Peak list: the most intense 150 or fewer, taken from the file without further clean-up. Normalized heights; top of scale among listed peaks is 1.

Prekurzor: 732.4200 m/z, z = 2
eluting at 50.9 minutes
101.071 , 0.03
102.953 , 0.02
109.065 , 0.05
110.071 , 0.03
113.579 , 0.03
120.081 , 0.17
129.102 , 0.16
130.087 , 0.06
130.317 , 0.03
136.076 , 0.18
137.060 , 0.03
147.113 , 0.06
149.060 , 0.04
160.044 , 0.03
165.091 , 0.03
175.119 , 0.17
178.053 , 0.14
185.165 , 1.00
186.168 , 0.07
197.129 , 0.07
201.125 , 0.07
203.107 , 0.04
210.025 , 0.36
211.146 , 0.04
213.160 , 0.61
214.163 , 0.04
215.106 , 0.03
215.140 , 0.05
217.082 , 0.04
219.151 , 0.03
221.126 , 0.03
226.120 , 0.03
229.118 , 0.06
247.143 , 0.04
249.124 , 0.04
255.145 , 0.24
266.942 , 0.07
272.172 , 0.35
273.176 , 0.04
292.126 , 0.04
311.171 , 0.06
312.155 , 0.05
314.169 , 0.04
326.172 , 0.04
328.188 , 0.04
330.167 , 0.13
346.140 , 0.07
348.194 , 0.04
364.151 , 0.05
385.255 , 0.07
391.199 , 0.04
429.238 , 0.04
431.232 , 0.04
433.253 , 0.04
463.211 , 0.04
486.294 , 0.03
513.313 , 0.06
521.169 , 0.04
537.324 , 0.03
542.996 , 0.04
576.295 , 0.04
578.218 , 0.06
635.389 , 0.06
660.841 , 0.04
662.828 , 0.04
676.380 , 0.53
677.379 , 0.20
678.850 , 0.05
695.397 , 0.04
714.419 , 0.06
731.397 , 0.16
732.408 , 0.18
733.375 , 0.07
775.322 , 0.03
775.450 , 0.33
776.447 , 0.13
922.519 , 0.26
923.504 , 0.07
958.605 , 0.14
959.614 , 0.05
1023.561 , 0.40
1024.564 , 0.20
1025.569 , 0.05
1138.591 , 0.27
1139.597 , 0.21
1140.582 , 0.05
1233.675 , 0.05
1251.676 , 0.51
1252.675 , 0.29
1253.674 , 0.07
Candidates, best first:
#1 IVLDTFVYQIPR, probability 99%
Chemical formula: C70H110N16O18; Error: +4.8 ppm; Bonds covered: 10 of 11; Species: Homo sapiens
Peak assignments: {"185.17": "a_2", "213.16": "b_2", "676.38": "y_5", "1251.68": "y_10", "1023.56": "y_8", "272.17": "y_2", "775.45": "y_6", "1252.68": "y_10 M+1", "1138.59": "y_9", "922.52": "y_7", "255.15": "y_2-NH3", "1139.60": "y_9 M+1", "1024.56": "y_8 M+1", "677.38": "y_5 M+1", "136.08": "Y immonium", "175.12": "y_1", "120.08": "F immonium", "776.45": "y_6 M+1", "330.17": "LDT internal", "1253.67": "y_10 M+2", "201.13": "LD-CO internal", "186.17": "a_2 M+1", "385.26": "y_3", "346.14": "DTF-H2O internal", "229.12": "LD internal", "513.31": "y_4", "364.15": "DTF internal", "1233.68": "y_10-H2O", "1025.57": "y_8 M+2", "312.16": "LDT-H2O internal", "217.08": "DT internal", "211.15": "IP internal", "391.20": "VYQ internal", "273.18": "y_2 M+1", "214.16": "b_2 M+1", "249.12": "TF internal", "348.19": "TFV internal", "328.19": "VLD internal", "429.24": "VLDT internal", "247.14": "FV internal", "219.15": "FV-CO internal", "101.07": "Q immonium"}

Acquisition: The sample was obtained from Homo sapiens. Sample conditions: material: ejaculated spermatozoa. The proteins underwent trypsin digestion. Fragmentation was done with HCD.